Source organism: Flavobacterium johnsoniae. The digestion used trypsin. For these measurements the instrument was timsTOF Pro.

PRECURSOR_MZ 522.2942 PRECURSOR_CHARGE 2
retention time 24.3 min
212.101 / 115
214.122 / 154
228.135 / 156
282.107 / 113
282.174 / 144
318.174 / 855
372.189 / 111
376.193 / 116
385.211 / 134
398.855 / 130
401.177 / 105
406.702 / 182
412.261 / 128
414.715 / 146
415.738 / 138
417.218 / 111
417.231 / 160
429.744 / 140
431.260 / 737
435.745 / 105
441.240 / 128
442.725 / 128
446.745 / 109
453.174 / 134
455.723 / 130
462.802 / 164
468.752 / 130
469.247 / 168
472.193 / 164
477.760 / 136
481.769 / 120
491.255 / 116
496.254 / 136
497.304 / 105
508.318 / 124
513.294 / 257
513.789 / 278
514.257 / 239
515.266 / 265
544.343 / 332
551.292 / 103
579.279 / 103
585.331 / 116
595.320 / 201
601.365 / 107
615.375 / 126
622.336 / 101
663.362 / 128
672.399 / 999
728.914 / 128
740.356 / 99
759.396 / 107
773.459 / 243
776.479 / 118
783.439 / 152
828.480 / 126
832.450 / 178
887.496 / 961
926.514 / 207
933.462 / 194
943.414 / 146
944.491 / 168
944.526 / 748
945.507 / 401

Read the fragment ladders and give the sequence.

The precursor's neutral mass is 1042.574 Da, given m/z 522.2942 and charge 2+.

y ladder, starting at 19.018 for water plus a proton, read from the C-terminus:
y? 318.174: +299.156 = possibly L/I + W (order not shown)
y? 431.260: +113.086 = L/I
y? 544.343: +113.083 = L/I
y? 615.375: +71.032 = A
y? 672.399: +57.024 = G
y? 773.459: +101.060 = T
y? 887.496: +114.037 = possibly N, or G + G
y? 944.526: +57.030 = G
Final y -> MH+: 99.06 = V

b series, read from the N-terminus, starting from a proton (1.007):
b? 214.122: +213.115 = possibly G + R, or N + V (order not shown)
b? 372.189: +158.067 = possibly A + S, or G + T (order not shown)
b? 783.439: +411.250 = an unassigned stretch
From the last b ion to the whole peptide (MH+, less water): 242.13 = possibly E + L/I, or K + N (order not shown)

Joining the ladders at b 214.122 and y 887.496: 57.03 = G
Joining the ladders at b 214.122 and y 773.459: 57.01 = G
Joining the ladders at b 783.439 and y 318.174: 57.02 = G

The steps fix VGGGTGALLG[gap 242.13], where a mass stands for residues that they leave open. Mass does not tell L from I, so L stands for either.

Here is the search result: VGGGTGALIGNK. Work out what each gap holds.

The gap of 242.13 is NK, calculated 242.138.
Peptide mass: 1042.577 Da (calculated).

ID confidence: near certain, 99%
Assignments:
- 214.12: b3
- 318.17: y3
- 372.19: b5
- 415.74: y9^2
- 431.26: y4
- 435.75: y10-NH3^2
- 513.29: p-H2O^2
- 513.79: p-NH3^2
- 544.34: y5
- 595.32: b8-H2O
- 615.38: y6
- 672.40: y7
- 773.46: y8
- 783.44: b10
- 887.50: y10
- 926.51: y11-H2O
- 944.53: y11